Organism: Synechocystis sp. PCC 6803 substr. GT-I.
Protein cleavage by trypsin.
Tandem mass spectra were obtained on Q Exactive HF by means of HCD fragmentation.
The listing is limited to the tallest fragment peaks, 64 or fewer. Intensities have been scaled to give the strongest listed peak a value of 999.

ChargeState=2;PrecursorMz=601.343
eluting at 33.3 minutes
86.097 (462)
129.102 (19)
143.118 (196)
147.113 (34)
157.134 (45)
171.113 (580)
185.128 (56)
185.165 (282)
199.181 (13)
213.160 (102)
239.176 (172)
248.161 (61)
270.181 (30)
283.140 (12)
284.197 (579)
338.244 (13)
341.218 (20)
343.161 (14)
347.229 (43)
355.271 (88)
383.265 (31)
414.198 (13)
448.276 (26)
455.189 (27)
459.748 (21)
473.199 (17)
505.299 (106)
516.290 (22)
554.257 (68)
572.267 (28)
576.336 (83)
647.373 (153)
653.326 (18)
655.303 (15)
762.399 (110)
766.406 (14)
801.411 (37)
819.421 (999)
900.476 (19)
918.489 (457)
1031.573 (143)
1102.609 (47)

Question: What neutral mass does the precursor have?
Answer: 1200.671 Da. Working: subtract the proton mass 1.00728 from the m/z, then multiply by 2.

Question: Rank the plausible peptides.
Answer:
- VALVGDAAGTVTK (99%)

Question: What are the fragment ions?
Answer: {"imm. L/I": 86.097, "y1-H2O": 129.102, "a2": 143.118, "y1": 147.113, "int AL-CO": 157.134, "b2": 171.113, "int AL": 185.128, "int LV-CO": 185.165, "int LV": 213.160, "y2": 248.161, "int LVG": 270.181, "b3": 284.197, "int ALVG": 341.218, "int VGDA": 343.161, "y3": 347.229, "a4": 355.271, "b4": 383.265, "y4": 448.276, "y10++": 459.748, "y5": 505.299, "y11++": 516.290, "y6": 576.336, "y7": 647.373, "y8": 762.399, "y9-H2O": 801.411, "y9": 819.421, "y10-H2O": 900.476, "y10": 918.489, "y11": 1031.573, "y12": 1102.609}

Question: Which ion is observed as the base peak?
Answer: Identity of m/z 819.421: y9 - the last 9 residues (GDAAGTVTK), charge 1+.